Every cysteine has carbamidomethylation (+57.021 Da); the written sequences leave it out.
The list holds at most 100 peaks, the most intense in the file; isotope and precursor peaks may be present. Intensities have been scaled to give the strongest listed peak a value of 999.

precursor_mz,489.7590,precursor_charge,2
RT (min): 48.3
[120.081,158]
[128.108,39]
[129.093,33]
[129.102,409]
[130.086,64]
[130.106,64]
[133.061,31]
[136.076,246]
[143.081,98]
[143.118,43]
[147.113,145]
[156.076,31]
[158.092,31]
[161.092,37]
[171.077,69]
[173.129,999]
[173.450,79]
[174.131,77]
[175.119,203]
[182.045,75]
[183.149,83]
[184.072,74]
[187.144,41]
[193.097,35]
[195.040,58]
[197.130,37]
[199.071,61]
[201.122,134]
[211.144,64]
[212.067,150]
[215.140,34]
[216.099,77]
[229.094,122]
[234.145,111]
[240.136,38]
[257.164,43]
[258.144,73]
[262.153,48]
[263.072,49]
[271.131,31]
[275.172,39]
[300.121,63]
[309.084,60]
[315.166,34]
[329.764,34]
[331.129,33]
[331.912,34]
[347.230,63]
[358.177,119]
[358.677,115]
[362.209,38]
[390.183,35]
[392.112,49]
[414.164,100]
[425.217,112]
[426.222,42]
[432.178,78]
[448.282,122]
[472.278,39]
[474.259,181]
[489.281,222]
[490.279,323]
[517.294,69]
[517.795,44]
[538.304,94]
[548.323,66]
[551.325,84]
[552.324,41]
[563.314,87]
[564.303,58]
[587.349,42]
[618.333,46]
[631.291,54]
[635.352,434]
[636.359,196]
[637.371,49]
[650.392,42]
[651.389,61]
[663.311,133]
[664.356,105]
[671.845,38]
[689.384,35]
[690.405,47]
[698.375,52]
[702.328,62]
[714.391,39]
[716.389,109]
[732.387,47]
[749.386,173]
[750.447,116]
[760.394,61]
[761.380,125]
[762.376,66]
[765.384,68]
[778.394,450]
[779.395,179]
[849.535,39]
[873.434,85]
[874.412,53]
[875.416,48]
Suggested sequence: SINTDTLSK (99%)
Mods: none
Chemical formula: C40H71N11O17
Precursor mass error: +0.5 ppm
Intensity explained: 34%
Order not fixed by the main ion series: S1-I2
Explained peaks:
173.129: a2+
778.394: y7+
129.102: y1-H2O+
779.395: y7+ isotope
147.113: y1+
201.122: b2+
761.380: y7-NH3+
448.282: y4+
234.145: y2+
664.356: y6+
563.314: y5+
174.131: a2+ isotope
762.376: y7-NH3+ isotope
130.086: y1-NH3+
130.106: y1-H2O+ isotope
347.230: y3+
760.394: y7-H2O+
315.166: b3+
331.129: int NTD

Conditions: The sample was prepared from Homo sapiens. Conditions of this sample: strain: HEK293T; material: cells; genotype: 3x-FLAG-viperin overexpression; treatment: anti-FLAG pull-down; extract: anti-FLAG immunoprecipitation. Digest: trypsin. Spectra were acquired by HCD fragmentation; the instrument was Orbitrap Fusion.